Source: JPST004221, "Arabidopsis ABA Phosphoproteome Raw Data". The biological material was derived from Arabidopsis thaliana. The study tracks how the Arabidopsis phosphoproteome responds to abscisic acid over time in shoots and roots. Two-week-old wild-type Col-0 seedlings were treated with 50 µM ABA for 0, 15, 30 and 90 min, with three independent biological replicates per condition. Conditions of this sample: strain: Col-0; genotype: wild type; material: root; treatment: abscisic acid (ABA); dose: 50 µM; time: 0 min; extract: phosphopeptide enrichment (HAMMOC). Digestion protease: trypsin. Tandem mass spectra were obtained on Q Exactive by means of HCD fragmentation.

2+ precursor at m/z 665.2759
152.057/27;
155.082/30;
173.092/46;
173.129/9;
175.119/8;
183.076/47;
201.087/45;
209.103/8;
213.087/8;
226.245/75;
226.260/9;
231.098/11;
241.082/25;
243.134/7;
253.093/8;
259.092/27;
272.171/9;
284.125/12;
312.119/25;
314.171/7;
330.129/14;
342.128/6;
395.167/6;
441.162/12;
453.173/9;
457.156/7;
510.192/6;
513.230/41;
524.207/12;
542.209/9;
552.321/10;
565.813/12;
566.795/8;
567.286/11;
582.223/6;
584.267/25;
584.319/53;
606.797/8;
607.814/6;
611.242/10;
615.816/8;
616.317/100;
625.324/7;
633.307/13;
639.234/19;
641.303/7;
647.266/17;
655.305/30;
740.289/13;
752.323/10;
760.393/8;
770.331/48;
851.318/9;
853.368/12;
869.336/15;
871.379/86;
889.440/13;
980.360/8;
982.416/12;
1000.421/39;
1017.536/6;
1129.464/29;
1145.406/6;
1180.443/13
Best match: EAEETDAAHDEL (confidence 99%)
Mods: none; Elemental formula: C53H80N14O26; Monoisotopic mass: 1328.5368 Da; Bond coverage: 7 of 11; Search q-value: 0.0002; Order not shown by the fragments: E1-A2, H9-L12
Labelled peaks:
152.057/27 ?;
155.082/30 ?;
173.092/46 a2;
173.129/9 ?;
175.119/8 ?;
183.076/47 b2-H2O;
201.087/45 b2;
209.103/8 AH internal;
213.087/8 ET-H2O internal;
226.245/75 ?;
226.260/9 ?;
231.098/11 ET internal;
241.082/25 EE-H2O internal;
243.134/7 y2-H2O;
253.093/8 HD internal;
259.092/27 EE internal;
272.171/9 ?;
284.125/12 ?;
312.119/25 b3-H2O;
314.171/7 ?;
330.129/14 b3;
342.128/6 ?;
395.167/6 DAAH internal;
441.162/12 b4-H2O;
453.173/9 AHDE internal;
457.156/7 ?;
510.192/6 ?;
513.230/41 y4;
524.207/12 ?;
542.209/9 b5-H2O;
552.321/10 ?;
565.813/12 ?;
566.795/8 ?;
567.286/11 ?;
582.223/6 ?;
584.267/25 y5;
584.319/53 ?;
606.797/8 ?;
607.814/6 ?;
611.242/10 ?;
615.816/8 ?;
616.317/100 ?;
625.324/7 ?;
633.307/13 ?;
639.234/19 ?;
641.303/7 ?;
647.266/17 ?;
655.305/30 y6;
740.289/13 ?;
752.323/10 y7-H2O;
760.393/8 ?;
770.331/48 y7;
851.318/9 ?;
853.368/12 y8-H2O;
869.336/15 ?;
871.379/86 y8;
889.440/13 ?;
980.360/8 ?;
982.416/12 y9-H2O;
1000.421/39 y9;
1017.536/6 ?;
1129.464/29 y10;
1145.406/6 ?;
1180.443/13 b11-H2O